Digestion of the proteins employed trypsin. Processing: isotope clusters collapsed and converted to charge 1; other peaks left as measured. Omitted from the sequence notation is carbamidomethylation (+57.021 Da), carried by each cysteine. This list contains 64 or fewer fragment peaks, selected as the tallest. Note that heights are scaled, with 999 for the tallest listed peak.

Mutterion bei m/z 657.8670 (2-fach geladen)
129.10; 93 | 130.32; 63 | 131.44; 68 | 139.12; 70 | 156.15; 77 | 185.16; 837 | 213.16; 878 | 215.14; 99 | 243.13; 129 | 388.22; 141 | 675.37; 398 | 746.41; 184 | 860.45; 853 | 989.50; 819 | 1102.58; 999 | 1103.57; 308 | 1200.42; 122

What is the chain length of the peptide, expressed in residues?
The peptide is 13 residues long.

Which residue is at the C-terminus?
It is lysine (K).

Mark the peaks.
y1-H2O at 129.10 | a2 at 185.16 | b2 at 213.16 | int. IE-CO at 215.14 | int. IE at 243.13 | y4 at 388.22 | y7 at 675.37 | y8 at 746.41 | y9 at 860.45 | y10 at 989.50 | y11 at 1102.58

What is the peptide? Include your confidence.
IVIENASTVSGPK
Confidence in the match: secure
Could also be: none

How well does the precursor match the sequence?
Against the calculated m/z of 657.8668, the error is +0.3 ppm.